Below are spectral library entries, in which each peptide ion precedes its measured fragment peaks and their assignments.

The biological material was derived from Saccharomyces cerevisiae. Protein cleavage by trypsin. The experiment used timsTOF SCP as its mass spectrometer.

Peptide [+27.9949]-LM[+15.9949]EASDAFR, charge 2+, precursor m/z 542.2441
198.500 1
232.063 11
289.119 42 b2
305.159 27 y2-NH3
322.187 12 y2
326.160 15
393.229 36 y3
397.205 20
400.157 12 b3-H2O
409.207 13
411.934 4
418.165 40 b3
420.716 10
422.203 17
434.574 4
437.773 14
438.722 22
441.736 9
445.727 11
467.693 13
478.907 1
489.201 17 b4
496.236 18
496.247 17
501.244 23
502.965 11
508.248 18 y4
510.249 25
510.742 18
534.373 9
595.268 10
595.290 100 y5
648.314 21 y6-H2O
666.323 12 y6
666.337 25
667.309 5
667.321 34
777.349 28 y7-H2O
795.351 7
795.366 66 y7
796.383 54
797.369 11
806.313 9
806.353 16
891.360 17 b8-H2O
954.406 11
1302.371 1
1307.960 1
Certainty: 90%